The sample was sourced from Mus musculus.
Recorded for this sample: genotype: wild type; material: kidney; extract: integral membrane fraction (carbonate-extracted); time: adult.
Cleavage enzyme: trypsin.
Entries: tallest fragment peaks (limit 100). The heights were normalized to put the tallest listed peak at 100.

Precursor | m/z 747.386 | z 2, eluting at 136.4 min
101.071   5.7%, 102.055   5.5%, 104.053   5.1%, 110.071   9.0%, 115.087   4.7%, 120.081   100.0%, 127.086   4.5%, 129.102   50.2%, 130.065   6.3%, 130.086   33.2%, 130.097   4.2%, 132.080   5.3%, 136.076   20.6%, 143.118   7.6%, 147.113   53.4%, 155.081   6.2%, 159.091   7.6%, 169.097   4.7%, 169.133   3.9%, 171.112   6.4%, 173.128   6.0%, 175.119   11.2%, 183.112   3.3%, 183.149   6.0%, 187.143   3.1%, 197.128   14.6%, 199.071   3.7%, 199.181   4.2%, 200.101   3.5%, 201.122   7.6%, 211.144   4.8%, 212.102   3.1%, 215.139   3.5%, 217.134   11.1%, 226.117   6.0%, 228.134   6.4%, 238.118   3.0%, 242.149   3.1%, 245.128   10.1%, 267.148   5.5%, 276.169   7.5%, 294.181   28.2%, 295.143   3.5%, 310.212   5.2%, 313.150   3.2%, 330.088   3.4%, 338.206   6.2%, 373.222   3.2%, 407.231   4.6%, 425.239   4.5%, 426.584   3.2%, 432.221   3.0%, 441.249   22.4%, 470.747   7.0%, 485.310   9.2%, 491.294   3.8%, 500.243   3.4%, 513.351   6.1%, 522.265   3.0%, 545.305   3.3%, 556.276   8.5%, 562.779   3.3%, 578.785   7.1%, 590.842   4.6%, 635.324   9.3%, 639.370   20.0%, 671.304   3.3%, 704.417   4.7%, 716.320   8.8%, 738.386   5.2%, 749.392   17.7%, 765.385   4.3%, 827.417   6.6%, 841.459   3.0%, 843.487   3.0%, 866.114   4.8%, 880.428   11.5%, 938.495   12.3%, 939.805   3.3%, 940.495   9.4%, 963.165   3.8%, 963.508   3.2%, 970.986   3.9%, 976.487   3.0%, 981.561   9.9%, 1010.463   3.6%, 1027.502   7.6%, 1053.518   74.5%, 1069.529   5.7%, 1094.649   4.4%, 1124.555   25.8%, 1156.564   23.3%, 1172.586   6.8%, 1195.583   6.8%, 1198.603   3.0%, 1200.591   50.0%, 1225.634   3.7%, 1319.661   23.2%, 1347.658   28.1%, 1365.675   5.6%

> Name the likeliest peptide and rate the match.
(pyro)-QIISELRDDFFK
How sure: confident, 99%
Next best: n/a

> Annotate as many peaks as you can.
  101.071 imm Q
  102.055 imm E
  120.081 imm F
  129.102 y1-H2O
  130.086 y1-NH3
  147.113 y1
  173.128 internal-IS-CO
  183.112 internal-IS-H2O
  197.128 a2
  201.122 internal-IS
  267.148 internal-FF-CO
  276.169 y2-H2O
  294.181 y2
  295.143 internal-FF
  310.212 a3
  338.206 b3
  407.231 b4-H2O
  425.239 b4
  441.249 y3
  470.747 y7²⁺
  500.243 internal-LRDD
  556.276 y4
  578.785 y9²⁺
  635.324 y10²⁺
  671.304 y5
  738.386 parent-H2O²⁺
  938.495 b8
  940.495 y7
  1053.518 b9
  1069.529 y8
  1156.564 y9
  1172.586 a10
  1200.591 b10
  1319.661 a11
  1347.658 b11
Another precursor seems to contribute: LPFKPTTPVIMVGPGTGVAPFMGFIQER (4+, m/z 747.65): y1 175.119, b2 211.144, y3 432.221, y4 545.305, y6 749.392, y8 1027.502, y9 1124.555